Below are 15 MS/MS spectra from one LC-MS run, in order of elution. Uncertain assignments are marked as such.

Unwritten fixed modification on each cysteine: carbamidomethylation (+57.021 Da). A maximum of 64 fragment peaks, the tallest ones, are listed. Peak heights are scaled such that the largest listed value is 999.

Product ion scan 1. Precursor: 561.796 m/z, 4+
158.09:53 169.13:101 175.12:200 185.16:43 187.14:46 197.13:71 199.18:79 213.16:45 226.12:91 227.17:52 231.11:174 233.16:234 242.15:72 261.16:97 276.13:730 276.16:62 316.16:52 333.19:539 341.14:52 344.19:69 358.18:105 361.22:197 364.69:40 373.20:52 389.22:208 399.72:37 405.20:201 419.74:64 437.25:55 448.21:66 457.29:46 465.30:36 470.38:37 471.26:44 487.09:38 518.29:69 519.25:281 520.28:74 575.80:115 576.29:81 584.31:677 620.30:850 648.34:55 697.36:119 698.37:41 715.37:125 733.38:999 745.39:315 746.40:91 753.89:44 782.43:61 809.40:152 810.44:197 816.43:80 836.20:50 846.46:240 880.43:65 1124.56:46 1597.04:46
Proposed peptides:
#1 SNRPELIKDNPVAPQM(ox)YVR isolated at M+1	highly likely, 90%
Calculated monoisotopic mass: 2242.1528 Da; Backbone bonds with an ion: 8 of 18; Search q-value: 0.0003; Protein match: Uncharacterized protein (NITMOv2_2214, A0A0K2GCE6)
Interpreted peaks:
158.09: y1-NH3
175.12: y1
358.18: b3
373.20: y6-CH4SO++
405.20: y6++
437.25: y3
575.80: b10-NH3++
584.31: b10++
648.34: y5-CH4SO
697.36: b6
745.39: y6-CH4SO
809.40: y6
810.44: b7
816.43: y7-CH4SO
880.43: y7

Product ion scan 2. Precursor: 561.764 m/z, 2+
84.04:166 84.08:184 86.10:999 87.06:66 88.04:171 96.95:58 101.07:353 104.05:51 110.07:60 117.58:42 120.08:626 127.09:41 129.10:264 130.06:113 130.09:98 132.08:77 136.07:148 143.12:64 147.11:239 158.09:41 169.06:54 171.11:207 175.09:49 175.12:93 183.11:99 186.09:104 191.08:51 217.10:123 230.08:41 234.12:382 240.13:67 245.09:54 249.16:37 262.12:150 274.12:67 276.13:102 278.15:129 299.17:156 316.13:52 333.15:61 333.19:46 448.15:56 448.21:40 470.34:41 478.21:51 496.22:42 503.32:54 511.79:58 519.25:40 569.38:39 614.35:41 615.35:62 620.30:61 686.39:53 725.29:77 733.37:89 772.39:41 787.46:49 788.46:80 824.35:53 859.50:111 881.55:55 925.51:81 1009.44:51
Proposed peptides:
#1 LGQVNDW(diox)MK	highly likely, 90%
Calculated monoisotopic mass: 1121.5175 Da; Backbone bonds with an ion: 7 of 8; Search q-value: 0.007; Protein match: ATP-citrate lyase, beta subunit (aclB, A0A0K2G827)
Interpreted peaks:
84.04: Imm-Q-NH3
84.08: Imm-K-NH3
86.10: Imm-L/I
87.06: Imm-N
88.04: Imm-D
101.07: Imm-Q
104.05: Imm-M
129.10: y1-H2O
130.09: y1-NH3
143.12: a2
147.11: y1
171.11: b2
278.15: y2
299.17: b3
448.15: internal-NDW(diox)
478.21: y3-H2O
496.22: y3
725.29: y5
824.35: y6
1009.44: y8

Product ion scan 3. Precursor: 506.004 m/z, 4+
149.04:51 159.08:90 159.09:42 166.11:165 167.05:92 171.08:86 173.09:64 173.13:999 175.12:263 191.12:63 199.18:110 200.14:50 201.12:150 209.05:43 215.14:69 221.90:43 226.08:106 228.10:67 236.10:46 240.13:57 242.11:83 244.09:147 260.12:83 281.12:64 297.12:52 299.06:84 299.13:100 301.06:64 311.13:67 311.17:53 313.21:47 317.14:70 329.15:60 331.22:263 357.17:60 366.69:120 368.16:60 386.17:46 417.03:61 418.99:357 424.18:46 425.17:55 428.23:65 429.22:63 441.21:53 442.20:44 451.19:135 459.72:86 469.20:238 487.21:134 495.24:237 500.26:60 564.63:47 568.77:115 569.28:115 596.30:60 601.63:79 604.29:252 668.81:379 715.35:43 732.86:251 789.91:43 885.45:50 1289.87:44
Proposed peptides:
#1 SLENLKEAFAGESQAN(deam)RR	almost certain, 99%
Calculated monoisotopic mass: 2019.9974 Da; Backbone bonds with an ion: 10 of 17; Protein match: Rubrerythrin (rbr, A0A0K2GF07)
Interpreted peaks:
166.11: y2++
173.13: a2
175.12: y1
201.12: b2
226.08: internal-EN-H2O
244.09: internal-EN
313.21: y2-H2O
331.22: y2
357.17: internal-LEN
366.69: y6++
428.23: y3-H2O
459.72: y8++
495.24: y9++
500.26: y4-NH3
568.77: y10++
569.28: y10++ isotope
604.29: y11++
668.81: y12++
715.35: y6-NH3
732.86: y13++

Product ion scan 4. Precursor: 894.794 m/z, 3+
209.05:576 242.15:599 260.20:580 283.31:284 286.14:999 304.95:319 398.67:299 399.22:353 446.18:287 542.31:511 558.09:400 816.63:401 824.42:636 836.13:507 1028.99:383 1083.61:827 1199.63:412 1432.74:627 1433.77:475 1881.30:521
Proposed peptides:
#1 GLDLQVVYHSHPHDPARPSVTDIK isolated at M+1	about even, 60%
Interpreted peaks:
260.20: y2
286.14: b3
399.22: b4
542.31: y10++
1083.61: y10
1432.74: y13

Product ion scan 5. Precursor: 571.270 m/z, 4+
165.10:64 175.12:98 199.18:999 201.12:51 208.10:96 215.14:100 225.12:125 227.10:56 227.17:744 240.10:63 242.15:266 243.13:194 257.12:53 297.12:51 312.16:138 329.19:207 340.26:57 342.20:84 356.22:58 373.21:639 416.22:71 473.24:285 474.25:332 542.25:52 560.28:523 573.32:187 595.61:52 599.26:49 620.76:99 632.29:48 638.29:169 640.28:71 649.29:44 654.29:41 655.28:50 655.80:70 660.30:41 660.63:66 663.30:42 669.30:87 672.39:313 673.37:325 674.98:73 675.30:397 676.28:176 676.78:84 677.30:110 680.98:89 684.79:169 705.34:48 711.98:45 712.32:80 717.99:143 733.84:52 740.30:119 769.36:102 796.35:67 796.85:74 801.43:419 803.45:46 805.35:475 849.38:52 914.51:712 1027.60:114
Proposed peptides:
#1 LQQGASGSSLGVGTGVGDISGSPGR plus a calcium ion in place of two protons (+37.947 Da), site not determined	about even, 40%
Interpreted peaks:
165.10: y3++
175.12: y1
225.12: b2-NH3
242.15: b2
257.12: internal-QGA
312.16: y3-NH3
329.19: y3
416.22: y4
473.24: y5
560.28: y6
599.26: y13++
640.28: y14-NH3++
673.37: y7
677.30: y15++
712.32: b8-NH3
733.84: y16++
849.38: y19++

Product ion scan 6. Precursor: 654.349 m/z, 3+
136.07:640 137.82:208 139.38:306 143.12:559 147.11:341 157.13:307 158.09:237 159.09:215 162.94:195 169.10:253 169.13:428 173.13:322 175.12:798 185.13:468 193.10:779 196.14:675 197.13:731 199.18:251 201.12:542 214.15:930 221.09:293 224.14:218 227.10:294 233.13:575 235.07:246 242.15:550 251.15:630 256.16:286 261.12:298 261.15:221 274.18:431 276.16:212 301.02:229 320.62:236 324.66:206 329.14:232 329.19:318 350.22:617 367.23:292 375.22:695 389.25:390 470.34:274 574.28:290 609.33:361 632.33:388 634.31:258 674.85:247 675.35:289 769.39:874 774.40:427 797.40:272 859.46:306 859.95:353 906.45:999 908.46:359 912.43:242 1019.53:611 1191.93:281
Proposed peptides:
#1 QIAVTVDNVLHHQDLTR isolated at M+2	almost certain, 99%
Calculated monoisotopic mass: 1958.0334 Da; Backbone bonds with an ion: 9 of 16; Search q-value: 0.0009; Protein match: HyfR-type DNA-binding transcriptional activator (Modular protein) (NITMOv2_0435, A0A0K2G7B6)
Interpreted peaks:
158.09: y1-NH3
175.12: y1
214.15: a2
224.14: b2-H2O
242.15: b2
276.16: y2
329.14: internal-VDN
350.22: internal-VLH
389.25: y3
632.33: y5
769.39: y6
774.40: y13++
859.46: y15++
859.95: y15++ isotope
906.45: y7
1019.53: y8

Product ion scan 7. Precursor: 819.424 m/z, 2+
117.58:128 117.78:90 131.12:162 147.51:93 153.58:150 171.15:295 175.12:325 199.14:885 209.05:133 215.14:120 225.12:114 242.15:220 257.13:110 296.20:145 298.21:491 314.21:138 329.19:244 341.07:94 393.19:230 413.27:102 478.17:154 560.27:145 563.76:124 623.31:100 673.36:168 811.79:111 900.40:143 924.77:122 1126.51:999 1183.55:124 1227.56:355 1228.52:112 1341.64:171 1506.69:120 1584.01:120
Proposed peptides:
#1 VVVITPEYNP(ox)TAYR	more likely than not, 70%
Interpreted peaks:
171.15: a2
175.12: y1
199.14: b2
215.14: internal-IT
296.20: internal-VIT-H2O
298.21: b3
314.21: internal-VIT
563.76: y9++
623.31: y5
1126.51: y9
1227.56: y10

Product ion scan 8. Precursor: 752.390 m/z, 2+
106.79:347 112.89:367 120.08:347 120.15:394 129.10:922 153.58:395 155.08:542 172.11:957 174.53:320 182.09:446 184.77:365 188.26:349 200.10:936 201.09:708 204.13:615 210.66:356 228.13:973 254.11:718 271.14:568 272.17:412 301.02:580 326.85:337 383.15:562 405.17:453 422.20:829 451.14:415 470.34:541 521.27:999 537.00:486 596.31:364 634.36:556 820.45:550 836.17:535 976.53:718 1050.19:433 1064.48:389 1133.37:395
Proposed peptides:
#1 QAAEQGVSVIVW(diox)GK	highly likely, 90%
Calculated monoisotopic mass: 1502.7729 Da; Backbone bonds with an ion: 8 of 13; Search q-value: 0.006; Protein match: Protein TolB (tolB, A0A0K2GGW8)
Interpreted peaks:
129.10: y1-H2O
172.11: a2
182.09: b2-H2O
200.10: b2
201.09: internal-AE
204.13: y2
254.11: b3-NH3
271.14: b3
383.15: b4-NH3
405.17: y3-NH3
422.20: y3
521.27: y4
634.36: y5
820.45: y7
976.53: y9

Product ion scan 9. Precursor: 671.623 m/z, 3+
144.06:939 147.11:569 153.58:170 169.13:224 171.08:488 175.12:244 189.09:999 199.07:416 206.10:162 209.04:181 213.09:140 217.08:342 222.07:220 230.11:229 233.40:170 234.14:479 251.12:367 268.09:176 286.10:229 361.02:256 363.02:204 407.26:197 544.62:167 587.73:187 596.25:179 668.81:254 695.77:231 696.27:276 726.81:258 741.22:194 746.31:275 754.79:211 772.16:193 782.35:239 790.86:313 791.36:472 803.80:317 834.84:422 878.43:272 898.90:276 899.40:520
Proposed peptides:
#1 DTSEAETGHAFGHLDFLK with a calcium ion in place of two protons (+37.947 Da); the site is not settled	about even, 40%
Interpreted peaks:
147.11: y1
189.09: a2
199.07: b2-H2O
217.08: b2
286.10: b3-H2O
407.26: y3
782.35: y14-NH3++
790.86: y14++
791.36: y14++ isotope
803.80: b15++
898.90: y16++
899.40: y16++ isotope

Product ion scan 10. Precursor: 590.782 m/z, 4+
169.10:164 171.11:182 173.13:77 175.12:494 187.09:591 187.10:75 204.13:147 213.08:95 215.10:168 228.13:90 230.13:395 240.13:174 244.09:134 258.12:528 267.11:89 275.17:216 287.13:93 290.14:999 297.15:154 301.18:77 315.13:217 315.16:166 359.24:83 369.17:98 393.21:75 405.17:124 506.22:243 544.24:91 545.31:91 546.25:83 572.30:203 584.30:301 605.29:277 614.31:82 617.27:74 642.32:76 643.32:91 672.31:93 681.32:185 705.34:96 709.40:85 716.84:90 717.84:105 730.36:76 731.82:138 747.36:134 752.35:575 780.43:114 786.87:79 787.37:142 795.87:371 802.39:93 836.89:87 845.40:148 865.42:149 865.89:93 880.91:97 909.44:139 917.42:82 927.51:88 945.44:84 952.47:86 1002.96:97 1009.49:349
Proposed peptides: no reliable match

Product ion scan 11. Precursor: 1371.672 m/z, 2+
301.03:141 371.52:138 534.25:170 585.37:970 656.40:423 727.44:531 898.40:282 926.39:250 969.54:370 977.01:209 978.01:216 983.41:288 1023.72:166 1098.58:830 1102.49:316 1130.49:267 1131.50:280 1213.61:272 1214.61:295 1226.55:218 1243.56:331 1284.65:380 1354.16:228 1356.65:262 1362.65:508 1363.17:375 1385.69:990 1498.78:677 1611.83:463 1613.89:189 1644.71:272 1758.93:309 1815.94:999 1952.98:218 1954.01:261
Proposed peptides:
#1 VTNNSSGEHGFLLTADENQAAPTVLR isolated at M+1	almost certain, 99%
Calculated monoisotopic mass: 2740.3416 Da; Backbone bonds with an ion: 13 of 25; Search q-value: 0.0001; Protein match: EfeO-type cupredoxin-like domain-containing protein (NITMOv2_4492, A0A0K2GIV1)
Interpreted peaks:
585.37: y5
656.40: y6
727.44: y7
898.40: a9
926.39: b9
969.54: y9
977.01: y18++
983.41: b10
1098.58: y10
1102.49: a11
1130.49: b11
1131.50: b11 isotope
1213.61: y11
1214.61: y11 isotope
1226.55: b12-NH3
1243.56: b12
1284.65: y12
1356.65: b13
1362.65: parent-NH3++
1385.69: y13
1498.78: y14
1758.93: y16
1815.94: y17

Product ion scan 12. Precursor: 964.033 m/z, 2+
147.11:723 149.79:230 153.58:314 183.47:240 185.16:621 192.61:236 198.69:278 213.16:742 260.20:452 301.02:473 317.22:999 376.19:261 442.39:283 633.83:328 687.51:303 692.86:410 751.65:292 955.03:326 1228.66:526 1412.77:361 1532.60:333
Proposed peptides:
#1 VLTEAAINGREDNLLGLK isolated at M+1	highly likely, 90%
Calculated monoisotopic mass: 1925.0582 Da; Backbone bonds with an ion: 6 of 17; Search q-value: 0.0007; Protein match: DNA-directed RNA polymerase subunit beta' (rpoC, A0A0K2G9J9)
Interpreted peaks:
147.11: y1
185.16: a2
213.16: b2
260.20: y2
317.22: y3
955.03: parent-NH3++
1228.66: y11
1412.77: y13

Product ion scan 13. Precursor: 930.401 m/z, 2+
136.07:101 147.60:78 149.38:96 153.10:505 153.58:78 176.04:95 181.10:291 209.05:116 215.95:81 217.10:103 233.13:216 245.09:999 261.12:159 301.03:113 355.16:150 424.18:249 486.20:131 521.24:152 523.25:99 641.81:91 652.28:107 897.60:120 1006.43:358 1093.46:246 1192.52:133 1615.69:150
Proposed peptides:
#1 PM(ox)PYYVSPEQMMQDK	highly likely, 90%
Calculated monoisotopic mass: 1858.7940 Da; Backbone bonds with an ion: 6 of 14; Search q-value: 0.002; Protein match: Proteasome subunit alpha (prcA, A0A0K2GH61)
Interpreted peaks:
136.07: Imm-Y
181.10: b2-CH4SO
217.10: a2
233.13: internal-PY-CO
245.09: b2
261.12: internal-PY
355.16: internal-PEQ
424.18: internal-PYY
521.24: y4
523.25: internal-PYYV
652.28: y5
1006.43: y8
1093.46: y9
1192.52: y10
1615.69: y13

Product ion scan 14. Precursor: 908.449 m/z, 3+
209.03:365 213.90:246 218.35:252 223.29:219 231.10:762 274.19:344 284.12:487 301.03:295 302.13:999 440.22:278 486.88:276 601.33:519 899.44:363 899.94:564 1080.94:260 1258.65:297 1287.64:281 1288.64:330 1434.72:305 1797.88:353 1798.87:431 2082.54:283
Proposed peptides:
#1 TEAAPADGVLPEHFYATTHLPTEVR isolated at M+1	highly likely, 90%
Calculated monoisotopic mass: 2721.3398 Da; Backbone bonds with an ion: 6 of 24; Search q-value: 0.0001; Protein match: ornithine cyclodeaminase (NITMOv2_0476, A0A0K2G8K6)
Interpreted peaks:
231.10: b2
274.19: y2
284.12: b3-H2O
302.13: b3
601.33: y5
899.44: y15++
899.94: y15++ isotope
1434.72: y12
1797.88: y15
1798.87: y15 isotope

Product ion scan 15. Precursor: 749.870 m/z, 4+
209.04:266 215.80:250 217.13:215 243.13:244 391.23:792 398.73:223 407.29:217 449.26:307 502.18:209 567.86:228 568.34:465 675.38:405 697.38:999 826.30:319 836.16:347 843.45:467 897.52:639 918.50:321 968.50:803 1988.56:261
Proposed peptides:
#1 QDHGLDCVLDNQLIELCKPALETGQK isolated at M+2	about even, 60%
Interpreted peaks:
675.38: y6
826.30: b7
843.45: y8

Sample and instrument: The sample was sourced from Nitrospira moscoviensis. Recorded for this sample: run type: fraction series; strain: M-1; genome: NZ_CP011801.1; material: cells; medium: NOB mineral salts medium with nitrite; setting: membrane bioreactor, steady state; extract: soluble protein fraction, high pH reversed-phase fractionated; fraction: high pH fraction 5. Digestion: trypsin. Which instrument? Q Exactive.